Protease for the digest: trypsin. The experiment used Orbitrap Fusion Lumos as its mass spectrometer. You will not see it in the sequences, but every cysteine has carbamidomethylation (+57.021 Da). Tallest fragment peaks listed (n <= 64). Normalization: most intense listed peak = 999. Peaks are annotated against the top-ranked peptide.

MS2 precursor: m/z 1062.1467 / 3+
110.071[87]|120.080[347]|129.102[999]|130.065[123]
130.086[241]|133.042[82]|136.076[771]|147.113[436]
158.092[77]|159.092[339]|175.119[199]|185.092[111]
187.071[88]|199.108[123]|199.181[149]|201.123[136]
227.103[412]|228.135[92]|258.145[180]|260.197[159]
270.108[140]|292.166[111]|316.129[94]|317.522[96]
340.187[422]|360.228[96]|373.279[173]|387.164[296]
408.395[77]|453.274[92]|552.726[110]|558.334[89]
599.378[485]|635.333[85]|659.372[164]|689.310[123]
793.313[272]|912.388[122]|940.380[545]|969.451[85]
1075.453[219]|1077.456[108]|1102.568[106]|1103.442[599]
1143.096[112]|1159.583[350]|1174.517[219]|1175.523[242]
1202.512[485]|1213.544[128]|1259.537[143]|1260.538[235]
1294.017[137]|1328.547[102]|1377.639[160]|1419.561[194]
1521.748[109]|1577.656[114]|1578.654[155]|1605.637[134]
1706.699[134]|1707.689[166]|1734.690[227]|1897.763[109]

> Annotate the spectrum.
y1 147.113
y2 260.197
y3 373.279
y5 599.378
y10 1102.568
y11 1159.583
b3 387.164
b6 793.313
b7 940.380
b8 1103.442
b9 1202.512
b10 1259.537
b11 1419.561
b12 1605.637
b13 1734.690
b14 1897.763
y1-18 129.102
y1-17 130.086
y12-18(2+) 635.333
a7 912.388
a8 1075.453
a9 1174.517
a12 1577.656
a13 1706.699
internal EP-28 199.108
internal EP 227.103
internal YK 292.166
internal WE 316.129
internal PEL 340.187
internal PELI 453.274
immonium F 120.080
immonium C(cam) 133.042
immonium Y 136.076
immonium W 159.092
a9 13C 1175.523
a12 13C 1578.654
a13 13C 1707.689

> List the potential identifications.
RDDENYFYVGCWEYKGSDTAEPELIK
ID confidence: very strong, 99%
Next best: none in contention

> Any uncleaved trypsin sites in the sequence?
Yes: after R1 and K15 (2 in all).

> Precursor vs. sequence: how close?
Computed m/z 1062.1450, giving +1.6 ppm error.

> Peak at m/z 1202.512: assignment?
Assignment for m/z 1202.512: b9, i.e. the first 9 residues (RDDENYFYV), charge 1+.